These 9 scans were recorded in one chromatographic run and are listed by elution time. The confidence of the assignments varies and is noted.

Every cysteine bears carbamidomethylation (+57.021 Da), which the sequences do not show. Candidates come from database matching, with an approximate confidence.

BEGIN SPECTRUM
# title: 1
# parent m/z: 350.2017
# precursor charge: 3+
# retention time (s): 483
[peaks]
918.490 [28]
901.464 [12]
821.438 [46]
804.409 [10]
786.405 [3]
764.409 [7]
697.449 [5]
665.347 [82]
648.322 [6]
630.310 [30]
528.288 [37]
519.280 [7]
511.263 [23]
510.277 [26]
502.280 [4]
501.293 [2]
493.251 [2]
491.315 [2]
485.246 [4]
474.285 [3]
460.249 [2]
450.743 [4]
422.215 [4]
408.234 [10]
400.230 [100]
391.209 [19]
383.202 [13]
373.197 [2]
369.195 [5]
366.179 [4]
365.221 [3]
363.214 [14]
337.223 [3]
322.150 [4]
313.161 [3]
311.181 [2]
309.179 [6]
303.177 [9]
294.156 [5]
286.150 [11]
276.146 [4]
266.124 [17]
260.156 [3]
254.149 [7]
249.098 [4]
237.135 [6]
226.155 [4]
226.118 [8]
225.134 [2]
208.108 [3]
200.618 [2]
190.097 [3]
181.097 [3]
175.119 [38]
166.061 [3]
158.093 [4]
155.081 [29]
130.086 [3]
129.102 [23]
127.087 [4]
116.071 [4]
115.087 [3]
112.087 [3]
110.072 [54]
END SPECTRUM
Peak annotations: 175.119 y(1) +R; 303.177 y(2) +Q; 400.230 y(3) +P; 200.618 y(3) 2+; 528.288 y(4) +Q; 665.347 y(5) +H; 764.409 y(6) +V; 821.438 y(7) +G; 918.490 y(8) +P; 226.155 b(2) +KP; 260.156 b(5) 2+ +GVH; 158.093 y(1)-NH3; 286.150 y(2)-NH3; 383.202 y(3)-NH3; 510.277 y(4)-H2O; 511.263 y(4)-NH3; 648.322 y(5)-NH3; 804.409 y(7)-NH3; 901.464 y(8)-NH3; 365.221 b(4)-NH3; 501.293 b(5)-H2O; 502.280 b(5)-NH3; 127.087 internal-PG-CO; 155.081 internal-PG; 226.118 internal-QP; 237.135 internal-VH; 254.149 internal-PGV; 266.124 internal-HQ; 294.156 internal-GVH; 391.209 internal-PGVH; 422.215 internal-GVHQ; 110.072 Imm-H; 112.087 Imm-R-NH3
Assignment: KPGVHQPQR with an M+2 precursor (confidence 99%)

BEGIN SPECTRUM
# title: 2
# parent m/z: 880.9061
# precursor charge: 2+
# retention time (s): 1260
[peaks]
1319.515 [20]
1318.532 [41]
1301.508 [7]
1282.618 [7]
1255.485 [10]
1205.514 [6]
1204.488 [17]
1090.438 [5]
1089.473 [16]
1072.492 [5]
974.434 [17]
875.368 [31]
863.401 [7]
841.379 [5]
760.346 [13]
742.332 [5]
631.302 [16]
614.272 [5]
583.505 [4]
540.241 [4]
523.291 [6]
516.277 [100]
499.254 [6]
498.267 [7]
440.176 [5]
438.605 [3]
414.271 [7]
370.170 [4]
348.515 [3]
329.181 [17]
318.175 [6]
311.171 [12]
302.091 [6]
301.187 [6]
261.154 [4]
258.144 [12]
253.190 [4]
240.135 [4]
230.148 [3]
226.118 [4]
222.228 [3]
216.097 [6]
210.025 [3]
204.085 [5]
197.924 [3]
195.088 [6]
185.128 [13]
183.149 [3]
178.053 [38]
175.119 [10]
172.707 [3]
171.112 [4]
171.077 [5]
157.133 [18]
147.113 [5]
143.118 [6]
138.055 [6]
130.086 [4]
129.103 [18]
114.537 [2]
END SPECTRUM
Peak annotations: 147.113 y(1) +K; 261.154 y(2) +N; 318.175 y(3) +G; 516.277 y(5) +PT; 631.302 y(6) +D; 760.346 y(7) +E; 875.368 y(8) +D; 974.434 y(9) +V; 1089.473 y(10) +D; 1204.488 y(11) +D; 1318.532 y(12) +N; 185.128 b(2) +LA; 329.181 b(4) +SG; 129.103 y(1)-H2O; 130.086 y(1)-NH3; 498.267 y(5)-H2O; 499.254 y(5)-NH3; 614.272 y(6)-NH3; 742.332 y(7)-H2O; 1301.508 y(12)-NH3; 311.171 b(4)-H2O; 157.133 a(2); 301.187 a(4); 143.118 internal-GI-CO; 171.112 internal-GI; 216.097 internal-ASG; 240.135 internal-SGI-H2O; 258.144 internal-SGI; 370.170 internal-PTGN
Assignment: LASGINDDVDEDPTGNK with an M+1 precursor (confidence 99%)

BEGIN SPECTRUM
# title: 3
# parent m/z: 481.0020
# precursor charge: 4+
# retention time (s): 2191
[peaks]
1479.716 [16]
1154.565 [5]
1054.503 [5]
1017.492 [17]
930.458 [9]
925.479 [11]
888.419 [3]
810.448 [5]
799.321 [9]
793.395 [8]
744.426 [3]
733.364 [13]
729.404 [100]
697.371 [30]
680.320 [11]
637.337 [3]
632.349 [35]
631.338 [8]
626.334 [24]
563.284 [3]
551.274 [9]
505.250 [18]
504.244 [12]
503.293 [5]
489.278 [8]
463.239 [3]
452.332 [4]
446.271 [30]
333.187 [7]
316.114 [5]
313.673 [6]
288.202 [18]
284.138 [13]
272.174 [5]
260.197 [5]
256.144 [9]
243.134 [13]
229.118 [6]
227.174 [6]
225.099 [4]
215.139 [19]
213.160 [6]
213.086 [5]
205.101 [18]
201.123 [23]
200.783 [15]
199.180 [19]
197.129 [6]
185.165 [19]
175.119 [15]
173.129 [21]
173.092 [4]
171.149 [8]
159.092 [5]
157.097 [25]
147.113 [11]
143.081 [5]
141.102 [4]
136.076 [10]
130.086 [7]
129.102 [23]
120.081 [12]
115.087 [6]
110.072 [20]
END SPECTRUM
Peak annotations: 175.119 y(1) +R; 551.274 y(5); 680.320 y(6) +E; 793.395 y(7) +L; 930.458 y(8) +H; 1017.492 y(9) +S; 1154.565 y(10) +H; 1479.716 y(13) +PDL; 213.160 b(2) +IV; 185.165 a(2); 110.072 Imm-H
Assignment: IVVEPDLHSHLETSTSR with an M+1 precursor (confidence 99%)

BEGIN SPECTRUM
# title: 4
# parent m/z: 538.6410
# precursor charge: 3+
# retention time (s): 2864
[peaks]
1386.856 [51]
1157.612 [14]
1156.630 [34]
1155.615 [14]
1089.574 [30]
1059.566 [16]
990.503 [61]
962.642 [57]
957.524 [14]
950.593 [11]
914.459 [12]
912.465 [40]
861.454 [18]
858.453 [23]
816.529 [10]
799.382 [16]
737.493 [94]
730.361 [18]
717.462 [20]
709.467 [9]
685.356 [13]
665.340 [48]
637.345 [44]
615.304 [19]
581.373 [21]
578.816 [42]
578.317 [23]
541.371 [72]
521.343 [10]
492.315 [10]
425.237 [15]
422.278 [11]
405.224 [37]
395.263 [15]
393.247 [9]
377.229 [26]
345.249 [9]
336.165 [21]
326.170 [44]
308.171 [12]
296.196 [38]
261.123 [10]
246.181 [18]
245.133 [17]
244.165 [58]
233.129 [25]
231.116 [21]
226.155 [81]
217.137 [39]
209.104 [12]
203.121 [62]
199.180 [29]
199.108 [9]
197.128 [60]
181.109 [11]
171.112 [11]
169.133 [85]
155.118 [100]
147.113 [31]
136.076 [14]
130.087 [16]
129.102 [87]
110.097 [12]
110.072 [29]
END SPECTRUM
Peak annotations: 147.113 y(1) +K; 244.165 y(2) +P; 308.171 y(5) 2+ +EEL; 730.361 y(6) +D; 858.453 y(7) +K; 957.524 y(8) +V; 1155.615 y(10) +PT; 578.317 y(10) 2+; 231.116 b(2) +VM; 129.102 y(1)-H2O; 130.087 y(1)-NH3; 226.155 y(2)-H2O; 203.121 a(2); 578.816 y(10) 2+ M+1
Assignment: VMILPTVKDEELPK with an M+2 precursor (confidence 99%)

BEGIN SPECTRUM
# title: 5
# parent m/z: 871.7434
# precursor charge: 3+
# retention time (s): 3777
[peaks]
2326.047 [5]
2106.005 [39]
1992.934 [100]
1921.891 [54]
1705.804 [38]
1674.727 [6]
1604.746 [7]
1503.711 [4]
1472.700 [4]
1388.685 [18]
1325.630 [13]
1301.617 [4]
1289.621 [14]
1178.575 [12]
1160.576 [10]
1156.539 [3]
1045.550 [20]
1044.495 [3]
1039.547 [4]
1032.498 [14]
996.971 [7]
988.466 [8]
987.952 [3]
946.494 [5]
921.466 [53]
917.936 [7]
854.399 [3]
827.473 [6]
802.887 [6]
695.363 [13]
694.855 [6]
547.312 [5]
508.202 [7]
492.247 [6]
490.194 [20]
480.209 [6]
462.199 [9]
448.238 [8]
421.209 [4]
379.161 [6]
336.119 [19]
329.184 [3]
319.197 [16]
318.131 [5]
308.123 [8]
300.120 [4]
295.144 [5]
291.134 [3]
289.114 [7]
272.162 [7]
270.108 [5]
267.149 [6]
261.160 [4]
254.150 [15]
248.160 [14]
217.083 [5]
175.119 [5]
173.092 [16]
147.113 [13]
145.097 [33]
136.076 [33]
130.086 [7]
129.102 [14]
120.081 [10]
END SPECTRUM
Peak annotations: 147.113 y(1) +K; 248.160 y(2) +T; 319.197 y(3) +A; 448.238 y(4) +E; 547.312 y(5) +V; 946.494 y(8) +RNE; 1045.550 y(9) +V; 1160.576 y(10) +D; 1289.621 y(11) +E; 1388.685 y(12) +V; 694.855 y(12) 2+; 1503.711 y(13) +D; 1604.746 y(14) +T; 802.887 y(14) 2+; 1705.804 y(15) +T; 917.936 y(16) 2+ +E; 1921.891 y(17) +S; 1992.934 y(18) +A; 996.971 y(18) 2+; 2106.005 y(19) +I; 173.092 b(2) +TA; 508.202 b(5) +N(deam)GY; 129.102 y(1)-H2O; 130.086 y(1)-NH3; 987.952 y(18)-H2O 2+; 988.466 y(18)-NH3 2+; 1044.495 y(19)-H2O 2+; 270.108 b(3)-H2O; 490.194 b(5)-H2O; 145.097 a(2); 480.209 a(5); 217.083 internal-SE; 254.150 internal-IAS-H2O; 272.162 internal-IAS; 300.120 internal-SET-H2O; 318.131 internal-SET; 336.119 internal-N(deam)GY; 136.076 Imm-Y
Assignment: TAN(deam)GYIASETTDVEDVRNEVEATK (confidence 90%)

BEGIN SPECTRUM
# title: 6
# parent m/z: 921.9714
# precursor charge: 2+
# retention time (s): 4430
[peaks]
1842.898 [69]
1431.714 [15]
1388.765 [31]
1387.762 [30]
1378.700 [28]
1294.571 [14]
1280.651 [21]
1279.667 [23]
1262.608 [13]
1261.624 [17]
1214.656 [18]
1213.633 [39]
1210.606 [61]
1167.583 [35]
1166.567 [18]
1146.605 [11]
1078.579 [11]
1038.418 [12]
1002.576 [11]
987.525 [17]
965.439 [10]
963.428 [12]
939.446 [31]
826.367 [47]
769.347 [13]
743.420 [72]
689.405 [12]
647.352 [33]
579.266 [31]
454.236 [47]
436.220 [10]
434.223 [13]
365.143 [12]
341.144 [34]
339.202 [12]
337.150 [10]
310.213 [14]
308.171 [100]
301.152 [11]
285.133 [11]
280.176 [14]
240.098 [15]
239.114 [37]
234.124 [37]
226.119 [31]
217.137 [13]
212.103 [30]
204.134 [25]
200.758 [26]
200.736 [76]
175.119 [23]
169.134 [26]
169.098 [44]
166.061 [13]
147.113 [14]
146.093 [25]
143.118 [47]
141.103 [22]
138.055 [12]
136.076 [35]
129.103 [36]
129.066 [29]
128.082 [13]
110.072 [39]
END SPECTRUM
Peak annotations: 175.119 y(1) +R; 769.347 y(6); 826.367 y(7) +G; 939.446 y(8) +I; 1166.567 y(10) +NL; 1279.667 y(11) +I; 365.143 b(3) +YSN; 337.150 a(3); 136.076 Imm-Y
Assignment: YSNVVINLIGSNYETR with an M+1 precursor (confidence 80%); alternatively none of these (confidence 20%)

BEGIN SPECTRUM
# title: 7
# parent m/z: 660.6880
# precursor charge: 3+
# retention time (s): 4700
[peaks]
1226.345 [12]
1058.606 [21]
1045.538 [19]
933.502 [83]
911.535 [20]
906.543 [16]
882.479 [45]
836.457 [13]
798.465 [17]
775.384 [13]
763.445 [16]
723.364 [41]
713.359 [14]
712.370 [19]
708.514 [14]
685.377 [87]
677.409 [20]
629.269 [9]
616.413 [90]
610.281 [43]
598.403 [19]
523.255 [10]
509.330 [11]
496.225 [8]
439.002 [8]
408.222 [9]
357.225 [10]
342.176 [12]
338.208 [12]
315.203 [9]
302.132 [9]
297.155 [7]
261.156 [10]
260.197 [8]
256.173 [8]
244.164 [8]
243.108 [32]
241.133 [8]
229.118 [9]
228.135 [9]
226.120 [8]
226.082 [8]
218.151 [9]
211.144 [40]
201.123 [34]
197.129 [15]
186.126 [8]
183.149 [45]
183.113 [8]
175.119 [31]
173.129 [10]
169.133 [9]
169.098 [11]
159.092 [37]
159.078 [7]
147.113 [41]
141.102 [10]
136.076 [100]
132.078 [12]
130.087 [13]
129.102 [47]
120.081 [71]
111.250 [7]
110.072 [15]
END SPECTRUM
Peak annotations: 147.113 y(1) +K; 261.156 y(2) +N; 408.222 y(3) +F; 523.255 y(4) +D; 610.281 y(5) +S; 723.364 y(6) +L; 836.457 y(7) +L; 933.502 y(8) +P; 712.370 b(8); 882.479 b(10) +LG; 1045.538 b(11) +Y; 129.102 y(1)-H2O; 130.087 y(1)-NH3; 120.081 b(2)-H2O 2+; 297.155 b(3)-NH3; 228.135 internal-GGL; 243.108 internal-QGG; 342.176 internal-LGGN; 136.076 Imm-Y
Assignment: KQGGLGGNLGYPLLSDFNK with an M+2 precursor (confidence 99%)

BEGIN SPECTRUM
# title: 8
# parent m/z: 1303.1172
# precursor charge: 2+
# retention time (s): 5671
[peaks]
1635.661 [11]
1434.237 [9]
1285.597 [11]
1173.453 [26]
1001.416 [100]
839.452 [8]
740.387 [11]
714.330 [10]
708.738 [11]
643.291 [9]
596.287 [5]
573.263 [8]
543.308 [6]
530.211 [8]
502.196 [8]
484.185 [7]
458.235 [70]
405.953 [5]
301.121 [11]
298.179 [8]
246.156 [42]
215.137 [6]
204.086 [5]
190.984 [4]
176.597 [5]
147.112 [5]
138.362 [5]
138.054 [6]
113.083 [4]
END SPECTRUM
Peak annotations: 246.156 y(2) +AR; 458.235 y(4) +PD; 573.263 y(5) +D; 1001.416 y(9); 1173.453 y(11) +GD; 215.137 b(2) +TL; 298.179 b(3)-H2O; 740.387 b(7)-H2O; 839.452 b(8)-H2O
Assignment: TLTLDDVVLGQYIGDPESDDPDAR with an M+1 precursor (confidence 70%); alternatively TLTLDDVVLGQ(deam)YIGDPESDDPDAR (confidence 20%)

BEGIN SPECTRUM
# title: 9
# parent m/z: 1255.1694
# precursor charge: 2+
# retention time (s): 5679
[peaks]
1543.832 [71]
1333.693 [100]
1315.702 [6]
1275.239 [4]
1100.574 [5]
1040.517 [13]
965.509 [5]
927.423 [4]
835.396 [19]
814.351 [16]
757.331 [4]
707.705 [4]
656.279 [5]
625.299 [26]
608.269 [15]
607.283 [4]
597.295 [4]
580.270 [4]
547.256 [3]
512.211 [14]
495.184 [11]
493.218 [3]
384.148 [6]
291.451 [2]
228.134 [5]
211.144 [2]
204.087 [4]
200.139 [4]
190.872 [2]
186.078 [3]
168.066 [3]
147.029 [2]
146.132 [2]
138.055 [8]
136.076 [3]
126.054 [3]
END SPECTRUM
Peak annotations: 493.218 y(5); 656.279 y(6) +Y; 757.331 y(7) +T; 814.351 y(8) +G; 927.423 y(9) +L; 1040.517 y(10) +L; 1333.693 y(13) +PPV; 1543.832 y(15) +PL; 228.134 b(2) +QV; 965.509 b(9); 1315.702 y(13)-H2O; 835.396 b(8)-NH3; 200.139 a(2); 211.144 internal-LP; 384.148 internal-PDGN; 136.076 Imm-Y
Assignment: QVLPDGNQIPLPPVLLGTYGSDSK with an M+1 precursor (confidence 90%)

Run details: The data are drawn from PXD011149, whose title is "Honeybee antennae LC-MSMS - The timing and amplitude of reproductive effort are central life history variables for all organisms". This sample is of Apis mellifera origin. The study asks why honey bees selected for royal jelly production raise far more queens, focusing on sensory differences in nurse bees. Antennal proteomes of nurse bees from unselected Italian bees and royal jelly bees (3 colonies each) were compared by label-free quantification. The proteins had been digested by trypsin. MS instrument: Q Exactive.